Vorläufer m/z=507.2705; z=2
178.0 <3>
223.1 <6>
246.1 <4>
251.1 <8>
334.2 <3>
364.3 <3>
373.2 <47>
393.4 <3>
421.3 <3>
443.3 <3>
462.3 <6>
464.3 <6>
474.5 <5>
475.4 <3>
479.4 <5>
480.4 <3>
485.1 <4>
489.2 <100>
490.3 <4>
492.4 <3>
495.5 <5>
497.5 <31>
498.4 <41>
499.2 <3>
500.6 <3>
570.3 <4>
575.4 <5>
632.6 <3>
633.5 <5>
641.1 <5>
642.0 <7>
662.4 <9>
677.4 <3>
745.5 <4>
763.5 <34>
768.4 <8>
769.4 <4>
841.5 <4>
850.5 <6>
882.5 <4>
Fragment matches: 462.3 [y4]; 575.4 [y5]; 662.4 [y6]; 763.5 [y7]; 850.5 [y8]; 251.1 [b2]; 745.5 [y7-H2O]; 373.2 [y7-H2O++]; 334.2 [b3-H2O]; 421.3 [b4-H2O]; 223.1 [a2]; 768.4 [a7]; 498.4 [precursor-H2O++]
Leading candidate: YSTSLMIAK (very strong)
Modified residues: none
Chemical formula: C45H76N10O14S
Precursor error: +0.1 ppm
Bonds covered: 5 of 8
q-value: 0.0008
Source protein: Cell surface protein cwp19 (cwp19, Q183K2)
Position in protein: 512-520
Stretches of unproven order: M6-K9

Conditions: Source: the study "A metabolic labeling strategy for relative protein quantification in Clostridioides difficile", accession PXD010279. This sample is of Clostridioides difficile 630 origin. Experimental condition: strain: 630Δerm; material: cells; extract: cytosolic protein fraction; medium: brain heart infusion (BHI) complex medium; time: late exponential phase; internal standard: 15N-labelled cells grown on 15N-CDCM. Enzyme used for proteolysis: trypsin. Which instrument and fragmentation? LTQ Orbitrap Velos and CID. Fragments were measured at unit resolution, so match them within 0.5 m/z.